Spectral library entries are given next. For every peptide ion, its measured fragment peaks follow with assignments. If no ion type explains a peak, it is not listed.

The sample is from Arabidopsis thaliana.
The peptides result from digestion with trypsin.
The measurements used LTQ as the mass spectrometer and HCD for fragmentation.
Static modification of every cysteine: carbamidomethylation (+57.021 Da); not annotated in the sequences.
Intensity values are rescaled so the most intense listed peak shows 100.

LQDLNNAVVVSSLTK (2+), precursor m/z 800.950
MZ = 101.07; I = 8.4; assignment = Imm-Q
MZ = 129.10; I = 18.5; assignment = y1-H2O
MZ = 147.11; I = 12.3; assignment = y1
MZ = 201.12; I = 7.8; assignment = int(SL)
MZ = 216.10; I = 9.2; assignment = int(QD-CO)
MZ = 225.12; I = 29.5; assignment = b2-NH3
MZ = 228.13; I = 10.3; assignment = int(LN)
MZ = 242.15; I = 75.6; assignment = b2
MZ = 244.09; I = 21.6; assignment = int(QD)
MZ = 248.16; I = 20.6; assignment = y2
MZ = 329.18; I = 8.1; assignment = a3
MZ = 340.15; I = 12.5; assignment = b3-NH3
MZ = 357.18; I = 100.0; assignment = b3
MZ = 361.24; I = 8.3; assignment = y3
MZ = 448.28; I = 13.9; assignment = y4
MZ = 470.26; I = 12.0; assignment = b4
MZ = 535.31; I = 48.3; assignment = y5
MZ = 634.38; I = 41.6; assignment = y6
MZ = 681.32; I = 8.0; assignment = b6-NH3
MZ = 733.44; I = 46.9; assignment = y7
MZ = 832.51; I = 36.6; assignment = y8
MZ = 903.55; I = 21.6; assignment = y9
MZ = 1017.58; I = 31.2; assignment = y10
MZ = 1244.72; I = 13.3; assignment = y12
MZ = 1342.73; I = 6.4; assignment = y13-NH3
MZ = 1359.75; I = 37.3; assignment = y13
Assignment confidence: 0.99

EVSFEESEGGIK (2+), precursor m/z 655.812
MZ = 102.06; I = 6.3; assignment = a1
MZ = 120.08; I = 100.0; assignment = Imm-F
MZ = 129.10; I = 22.2; assignment = y1-H2O
MZ = 130.09; I = 10.3; assignment = y1-NH3
MZ = 147.11; I = 21.7; assignment = y1
MZ = 201.12; I = 57.3; assignment = a2
MZ = 211.11; I = 8.8; assignment = b2-H2O
MZ = 229.12; I = 13.6; assignment = b2
MZ = 298.14; I = 11.8; assignment = b3-H2O
MZ = 374.24; I = 10.0; assignment = y4
MZ = 590.32; I = 11.8; assignment = y6
MZ = 719.36; I = 18.6; assignment = y7
MZ = 830.39; I = 5.4; assignment = y8-H2O
MZ = 848.40; I = 23.7; assignment = y8
MZ = 995.46; I = 8.7; assignment = y9
MZ = 1082.50; I = 26.1; assignment = y10
Assignment confidence: 0.99

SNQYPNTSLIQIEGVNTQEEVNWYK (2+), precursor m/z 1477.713
MZ = 101.07; I = 54.7; assignment = Imm-Q
MZ = 136.08; I = 6.0; assignment = Imm-Y
MZ = 147.11; I = 9.6; assignment = y1
MZ = 202.08; I = 22.2; assignment = b2
MZ = 212.10; I = 19.5; assignment = int(PN)
MZ = 243.11; I = 6.0; assignment = int(NQ)
MZ = 264.13; I = 10.6; assignment = int(QY-CO)
MZ = 292.13; I = 8.7; assignment = int(QY)
MZ = 295.14; I = 13.0; assignment = int(PNT-H2O)
MZ = 301.13; I = 6.1; assignment = int(NW)
MZ = 310.18; I = 33.2; assignment = y2
MZ = 313.11; I = 15.4; assignment = b3-NH3
MZ = 313.15; I = 44.4; assignment = int(PNT)
MZ = 330.14; I = 100.0; assignment = b3
MZ = 400.18; I = 15.6; assignment = int(PNTS)
MZ = 465.21; I = 15.2; assignment = a4
MZ = 476.18; I = 6.9; assignment = b4-NH3
MZ = 493.20; I = 45.9; assignment = b4
MZ = 496.25; I = 33.9; assignment = y3
MZ = 513.27; I = 26.8; assignment = int(PNTSL)
MZ = 593.27; I = 6.4; assignment = y4-NH3
MZ = 610.30; I = 47.1; assignment = y4
MZ = 626.35; I = 26.6; assignment = int(PNTSLI)
MZ = 709.37; I = 17.9; assignment = y5
MZ = 788.32; I = 8.4; assignment = b7-NH3
MZ = 805.34; I = 7.3; assignment = b7
MZ = 838.41; I = 13.7; assignment = y6
MZ = 967.45; I = 10.7; assignment = y7
MZ = 987.45; I = 6.3; assignment = b9-H2O
MZ = 988.44; I = 9.6; assignment = b9-NH3
MZ = 1005.46; I = 6.1; assignment = b9
MZ = 1095.51; I = 5.8; assignment = y8
MZ = 1101.52; I = 9.4; assignment = b10-NH3
MZ = 1118.55; I = 6.7; assignment = b10
MZ = 1196.56; I = 9.1; assignment = y9
MZ = 1231.62; I = 6.3; assignment = y21²⁺
MZ = 1232.12; I = 15.9; assignment = y21²⁺ isotope
MZ = 1310.60; I = 21.8; assignment = y10
MZ = 1466.69; I = 20.1; assignment = y12
MZ = 1467.69; I = 20.5; assignment = y12 isotope
MZ = 1595.73; I = 18.3; assignment = y13
MZ = 1596.73; I = 21.5; assignment = y13 isotope
MZ = 1708.81; I = 9.2; assignment = y14
MZ = 1709.82; I = 13.5; assignment = y14 isotope
MZ = 1836.89; I = 8.7; assignment = y15
Assignment confidence: 0.99

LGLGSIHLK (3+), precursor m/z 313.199
MZ = 110.07; I = 17.0; assignment = Imm-H
MZ = 129.10; I = 9.0; assignment = y1-H2O
MZ = 130.09; I = 10.2; assignment = y1-NH3
MZ = 143.12; I = 100.0; assignment = a2
MZ = 147.11; I = 10.2; assignment = y1
MZ = 171.11; I = 26.1; assignment = b2
MZ = 199.13; I = 5.1; assignment = y3²⁺
MZ = 228.13; I = 2.9; assignment = int(GLG)
MZ = 260.20; I = 7.7; assignment = y2
MZ = 327.70; I = 4.9; assignment = y6²⁺
MZ = 338.18; I = 3.3; assignment = int(SIH)
MZ = 375.23; I = 8.3; assignment = y7-H2O²⁺
MZ = 395.20; I = 19.1; assignment = int(GSIH)
MZ = 397.26; I = 13.5; assignment = y3
MZ = 510.33; I = 4.3; assignment = y4
MZ = 597.37; I = 6.1; assignment = y5
MZ = 636.38; I = 3.5; assignment = y6-H2O
MZ = 654.39; I = 53.4; assignment = y6
Assignment confidence: 0.99

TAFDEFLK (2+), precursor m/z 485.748
MZ = 102.06; I = 13.3; assignment = Imm-E
MZ = 120.08; I = 69.1; assignment = Imm-F
MZ = 129.10; I = 36.7; assignment = y1-H2O
MZ = 130.09; I = 30.9; assignment = y1-NH3
MZ = 145.10; I = 100.0; assignment = a2
MZ = 147.11; I = 45.2; assignment = y1
MZ = 173.09; I = 46.9; assignment = b2
MZ = 260.20; I = 25.9; assignment = y2
MZ = 392.14; I = 20.5; assignment = int(FDE)
MZ = 407.26; I = 9.1; assignment = y3
MZ = 536.31; I = 10.5; assignment = y4
MZ = 539.21; I = 8.4; assignment = int(FDEF)
MZ = 651.34; I = 15.5; assignment = y5
MZ = 798.40; I = 36.0; assignment = y6
MZ = 869.44; I = 7.2; assignment = y7
Assignment confidence: 0.99